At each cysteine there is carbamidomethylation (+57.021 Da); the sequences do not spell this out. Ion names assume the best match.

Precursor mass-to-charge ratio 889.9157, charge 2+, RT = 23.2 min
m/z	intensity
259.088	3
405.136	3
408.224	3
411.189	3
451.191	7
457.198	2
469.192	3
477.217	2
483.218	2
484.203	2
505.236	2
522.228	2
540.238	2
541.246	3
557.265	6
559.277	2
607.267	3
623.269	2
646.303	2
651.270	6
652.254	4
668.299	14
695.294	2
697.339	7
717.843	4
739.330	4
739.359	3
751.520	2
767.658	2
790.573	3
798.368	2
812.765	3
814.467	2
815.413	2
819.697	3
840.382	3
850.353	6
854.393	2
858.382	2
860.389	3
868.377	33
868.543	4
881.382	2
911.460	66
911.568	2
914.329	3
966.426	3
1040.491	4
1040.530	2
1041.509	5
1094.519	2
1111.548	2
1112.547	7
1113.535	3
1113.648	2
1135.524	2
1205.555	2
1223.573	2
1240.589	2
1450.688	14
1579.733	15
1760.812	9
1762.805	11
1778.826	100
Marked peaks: 646.303 y6, 911.460 y9 +PPA, 1040.491 y10 +E, 1111.548 y11 +A, 697.339 y14 2+ +PGQ, 1450.688 y15 +G, 1579.733 y16 +E, 854.393 y17 2+ +Q, 483.218 b5, 540.238 b6 +G, 668.299 b7 +Q, 739.330 b8 +A, 868.377 b9 +E, 557.265 y5-H2O, 1094.519 y11-NH3, 522.228 b6-H2O, 651.270 b7-NH3, 850.353 b9-H2O, 840.382 a9, 1778.826 p, 408.224 PPAAA internal
Putative IDs:
1. AQEGPGQAEPPAAAAEER (0.99)
Formula: C73H115N23O29
Precursor mass error: -3.5 ppm
Bond coverage: 10 of 17
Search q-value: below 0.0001
From protein: Na(+)/H(+) exchange regulatory cofactor NHE-RF1 (NHERF1, Q3SZK8)
Residues: 113-130
Order not fixed by the main ion series: P10-A12, A13-R18

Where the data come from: The sample derives from Bos taurus. Sample details: strain: Holstein (donor dams); material: pooled embryos; setting: developed in vivo; time: blastocyst. Enzyme: trypsin. Data were collected on timsTOF Pro.